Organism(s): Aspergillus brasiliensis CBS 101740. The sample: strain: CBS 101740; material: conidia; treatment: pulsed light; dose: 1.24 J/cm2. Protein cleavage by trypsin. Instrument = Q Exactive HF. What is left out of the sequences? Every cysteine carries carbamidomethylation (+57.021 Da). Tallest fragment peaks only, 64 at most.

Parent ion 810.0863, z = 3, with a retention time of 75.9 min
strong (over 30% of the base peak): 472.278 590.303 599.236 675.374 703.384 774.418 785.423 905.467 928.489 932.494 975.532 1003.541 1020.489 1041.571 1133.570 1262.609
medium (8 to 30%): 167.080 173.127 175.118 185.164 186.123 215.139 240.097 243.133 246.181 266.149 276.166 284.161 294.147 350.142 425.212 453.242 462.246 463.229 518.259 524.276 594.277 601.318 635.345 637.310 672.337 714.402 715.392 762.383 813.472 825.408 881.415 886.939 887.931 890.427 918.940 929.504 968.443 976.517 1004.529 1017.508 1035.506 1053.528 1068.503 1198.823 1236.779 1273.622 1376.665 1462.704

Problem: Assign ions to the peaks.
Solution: 175.118 (y1 +R) | 276.166 (y2 +T) | 462.246 (y3 +W) | 590.303 (y4 +Q) | 703.384 (y5 +I) | 774.418 (y6 +A) | 905.467 (y7 +M) | 453.242 (y7 2+) | 1020.489 (y8 +D) | 1133.570 (y9 +L) | 1262.609 (y10 +E) | 1053.528 (b10) | 762.383 (b14 2+) | 240.097 (b2-H2O) | 425.212 (b4-H2O) | 635.345 (b6-H2O) | 1035.506 (b10-H2O) | 518.259 (b10-H2O 2+)

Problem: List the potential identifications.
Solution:
1) EQGKPLNQASIELDMAIQWTR [0.90]
Probable second peptide in the scan: VLPHDIPGTNNDIIDVLEPEVK, charge 3, m/z 809.76; its peaks: 246.181 (y2) | 472.278 (y4) | 601.318 (y5) | 714.402 (y6) | 813.472 (y7) | 928.489 (y8)